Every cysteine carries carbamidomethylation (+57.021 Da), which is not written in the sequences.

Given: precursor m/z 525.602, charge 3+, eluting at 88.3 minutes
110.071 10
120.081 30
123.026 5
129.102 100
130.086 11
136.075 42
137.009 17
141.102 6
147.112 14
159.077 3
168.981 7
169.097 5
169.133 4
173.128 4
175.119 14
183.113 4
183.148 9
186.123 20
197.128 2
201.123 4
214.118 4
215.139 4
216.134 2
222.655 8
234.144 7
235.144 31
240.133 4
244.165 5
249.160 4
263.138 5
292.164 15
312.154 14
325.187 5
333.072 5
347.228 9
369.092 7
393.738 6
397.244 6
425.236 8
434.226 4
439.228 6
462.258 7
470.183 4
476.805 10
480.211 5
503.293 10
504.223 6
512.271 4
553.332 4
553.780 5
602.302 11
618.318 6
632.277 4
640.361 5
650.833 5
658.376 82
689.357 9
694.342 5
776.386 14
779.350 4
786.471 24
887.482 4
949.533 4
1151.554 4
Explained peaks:
- 175.119: y1 +R
- 503.293: y4 +QVT
- 618.318: y5 +D
- 689.357: y6 +A
- 776.386: y7 +S
- 1151.554: y10 +NNF
- 214.118: b2 +NV
- 186.123: a2
- 120.081: imm F
ID: NVPLNNFSADQVTR
Confidence in the match: almost certain, 99%
Molecular formula: C67H107N21O23
Explained intensity: 16%
Cleavages seen: 7 of 13
Species: Macaca mulatta
Observed mass: 1573.784 Da
Order taken from the database: N1-V2, P3-L4, N5-F7, Q11-T13

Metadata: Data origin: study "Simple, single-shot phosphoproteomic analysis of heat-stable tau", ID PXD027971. Organisms in this study: Macaca mulatta and Rattus norvegicus. Conditions of this sample: material: dorsolateral prefrontal cortex; time: 15.5 years of age; age group: young; extract: heat-stable fraction, total lysate (unenriched). Enzymatic digestion was performed using trypsin. The measurements were made on Q Exactive.